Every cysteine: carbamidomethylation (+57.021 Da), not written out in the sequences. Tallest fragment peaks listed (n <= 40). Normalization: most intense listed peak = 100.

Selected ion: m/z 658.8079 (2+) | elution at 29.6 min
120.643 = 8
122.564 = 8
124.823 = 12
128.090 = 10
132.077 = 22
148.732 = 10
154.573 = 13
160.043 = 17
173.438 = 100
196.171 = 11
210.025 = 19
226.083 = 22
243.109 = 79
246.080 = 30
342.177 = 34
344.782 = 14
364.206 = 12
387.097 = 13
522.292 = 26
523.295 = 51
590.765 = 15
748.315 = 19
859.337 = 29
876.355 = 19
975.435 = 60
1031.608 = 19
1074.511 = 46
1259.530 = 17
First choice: NQVVQNENDEK [0.90]
Mods: none; Calculated mass: 1315.6004 Da; Explained intensity: 42%; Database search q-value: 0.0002; Organism: Mus musculus; Precursor neutral mass: 1315.601 Da; Stretches of unproven order: N1-Q2, N6-K11
Explained peaks:
y6: 748.32
y7: 876.36
y8: 975.44
y9: 1074.51
b2: 243.11
b3: 342.18
y7-NH3: 859.34
b2-NH3: 226.08

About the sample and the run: This one is from Mus musculus. Protease used: trypsin. Fragment ions were generated by HCD.